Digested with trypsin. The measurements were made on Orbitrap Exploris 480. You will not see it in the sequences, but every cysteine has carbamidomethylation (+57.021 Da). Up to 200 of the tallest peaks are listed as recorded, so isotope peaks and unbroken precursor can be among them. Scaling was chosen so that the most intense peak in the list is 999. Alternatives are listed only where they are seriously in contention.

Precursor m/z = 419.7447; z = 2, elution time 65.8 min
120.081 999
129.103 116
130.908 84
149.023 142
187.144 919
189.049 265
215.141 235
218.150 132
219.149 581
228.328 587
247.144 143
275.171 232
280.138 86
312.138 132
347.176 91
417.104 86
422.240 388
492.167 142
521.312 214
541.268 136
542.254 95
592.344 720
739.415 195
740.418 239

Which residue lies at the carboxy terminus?
Residue: lysine (K).

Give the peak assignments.
y2 +AK (218.150), y3 +G (275.171), y4 +F (422.240), y5 +V (521.312), y6 +A (592.344), y7 +F (739.415), b2 +VF (247.144), y1-H2O (129.103), a2 (219.149), imm(F) (120.081)

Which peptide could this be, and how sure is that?
VFAVFGAK (very high, 99%)

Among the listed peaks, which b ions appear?
b2.

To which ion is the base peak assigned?
Identity of m/z 120.081: imm(F) - the immonium ion of phenylalanine.

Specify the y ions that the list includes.
y2, y3, y4, y5, y6 and y7.